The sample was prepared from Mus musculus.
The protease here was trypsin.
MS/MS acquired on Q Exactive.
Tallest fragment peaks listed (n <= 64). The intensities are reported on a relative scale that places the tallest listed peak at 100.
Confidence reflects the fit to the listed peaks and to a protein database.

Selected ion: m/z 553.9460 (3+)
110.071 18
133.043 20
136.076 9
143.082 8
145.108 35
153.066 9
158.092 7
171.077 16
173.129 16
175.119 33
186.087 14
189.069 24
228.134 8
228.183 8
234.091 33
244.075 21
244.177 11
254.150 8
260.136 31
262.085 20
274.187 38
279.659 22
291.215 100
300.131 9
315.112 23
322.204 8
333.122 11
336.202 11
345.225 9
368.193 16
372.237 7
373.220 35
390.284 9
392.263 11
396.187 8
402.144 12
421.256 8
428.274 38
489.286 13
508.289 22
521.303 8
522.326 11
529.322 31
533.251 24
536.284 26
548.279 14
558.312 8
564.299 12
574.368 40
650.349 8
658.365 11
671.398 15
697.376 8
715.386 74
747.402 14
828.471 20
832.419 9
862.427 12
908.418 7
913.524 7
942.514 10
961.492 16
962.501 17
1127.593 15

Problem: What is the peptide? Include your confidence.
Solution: C[+57.0215]TASLGGANLGETHK[+144.1021]
ID confidence: 99%

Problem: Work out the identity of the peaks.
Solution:
| m/z | ion |
|---|---|
| 110.071 | imm H |
| 133.043 | a1 |
| 145.108 | intact tag |
| 158.092 | internal-AN-CO |
| 186.087 | internal-AN |
| 228.134 | internal-NL |
| 234.091 | a2 |
| 244.075 | b2-H2O |
| 262.085 | b2 |
| 274.187 | y1-NH3 |
| 291.215 | y1 |
| 300.131 | internal-GGAN |
| 315.112 | b3-H2O |
| 333.122 | b3 |
| 402.144 | b4-H2O |
| 428.274 | y2 |
| 529.322 | y3 |
| 564.299 | y10 2+ |
| 658.365 | y4 |
| 697.376 | y5-H2O |
| 715.386 | y5 |
| 828.471 | y6 |
| 942.514 | y7 |
| 1127.593 | y10 |